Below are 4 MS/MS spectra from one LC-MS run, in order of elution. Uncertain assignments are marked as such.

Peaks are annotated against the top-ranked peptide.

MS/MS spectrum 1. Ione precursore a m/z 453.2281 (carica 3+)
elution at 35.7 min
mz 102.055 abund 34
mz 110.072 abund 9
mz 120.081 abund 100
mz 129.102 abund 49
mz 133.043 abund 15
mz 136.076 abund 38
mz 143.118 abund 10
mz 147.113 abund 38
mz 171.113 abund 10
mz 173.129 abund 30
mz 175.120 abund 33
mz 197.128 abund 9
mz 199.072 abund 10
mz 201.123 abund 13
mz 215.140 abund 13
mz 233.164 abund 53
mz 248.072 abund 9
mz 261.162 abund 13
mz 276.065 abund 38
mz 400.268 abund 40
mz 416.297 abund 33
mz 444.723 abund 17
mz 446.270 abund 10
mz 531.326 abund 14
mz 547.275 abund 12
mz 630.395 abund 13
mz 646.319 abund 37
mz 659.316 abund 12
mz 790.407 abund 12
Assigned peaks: -
Call: no reliable match

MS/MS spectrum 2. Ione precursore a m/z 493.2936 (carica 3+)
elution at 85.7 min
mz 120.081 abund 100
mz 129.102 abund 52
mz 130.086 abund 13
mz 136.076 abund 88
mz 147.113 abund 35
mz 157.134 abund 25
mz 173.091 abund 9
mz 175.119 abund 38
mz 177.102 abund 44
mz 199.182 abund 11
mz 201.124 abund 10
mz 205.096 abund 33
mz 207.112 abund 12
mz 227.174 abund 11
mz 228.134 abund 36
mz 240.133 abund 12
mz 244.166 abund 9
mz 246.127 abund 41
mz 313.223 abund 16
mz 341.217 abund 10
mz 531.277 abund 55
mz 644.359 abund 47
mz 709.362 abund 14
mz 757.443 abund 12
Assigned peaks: -
Call: unidentified

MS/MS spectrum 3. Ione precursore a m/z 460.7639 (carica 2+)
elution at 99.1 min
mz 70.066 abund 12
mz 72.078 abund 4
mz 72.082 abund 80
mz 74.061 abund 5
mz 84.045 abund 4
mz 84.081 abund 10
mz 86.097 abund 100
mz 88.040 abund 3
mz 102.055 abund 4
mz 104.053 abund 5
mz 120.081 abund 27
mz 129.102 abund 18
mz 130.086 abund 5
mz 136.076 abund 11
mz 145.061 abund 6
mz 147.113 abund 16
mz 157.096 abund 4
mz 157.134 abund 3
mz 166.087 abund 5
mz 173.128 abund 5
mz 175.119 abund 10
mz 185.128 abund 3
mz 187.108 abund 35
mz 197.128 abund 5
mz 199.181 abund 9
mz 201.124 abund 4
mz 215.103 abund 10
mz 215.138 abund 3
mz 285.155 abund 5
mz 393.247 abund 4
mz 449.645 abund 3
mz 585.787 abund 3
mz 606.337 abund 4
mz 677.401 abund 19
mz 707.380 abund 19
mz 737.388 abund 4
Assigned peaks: -
Call: not identified

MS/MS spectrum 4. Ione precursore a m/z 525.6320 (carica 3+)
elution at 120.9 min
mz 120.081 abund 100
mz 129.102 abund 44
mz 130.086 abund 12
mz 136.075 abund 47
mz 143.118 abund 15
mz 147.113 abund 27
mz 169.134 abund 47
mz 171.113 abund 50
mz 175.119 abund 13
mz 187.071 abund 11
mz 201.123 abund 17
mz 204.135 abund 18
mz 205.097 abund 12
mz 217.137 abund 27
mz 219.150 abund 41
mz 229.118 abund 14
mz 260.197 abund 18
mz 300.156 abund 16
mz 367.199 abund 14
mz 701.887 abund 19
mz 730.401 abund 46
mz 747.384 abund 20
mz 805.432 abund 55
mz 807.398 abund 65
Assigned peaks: -
Call: no peptide assigned

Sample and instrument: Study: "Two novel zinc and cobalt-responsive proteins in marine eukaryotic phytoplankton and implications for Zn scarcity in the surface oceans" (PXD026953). Conditions of this sample: organism: Thalassiosira pseudonana; strain: CCMP1335; material: whole cells; treatment: zinc added (no cobalt); time: log phase; medium: EDTA-buffered trace metal seawater medium. For digestion, trypsin was used. Instrument for these spectra: Q Exactive.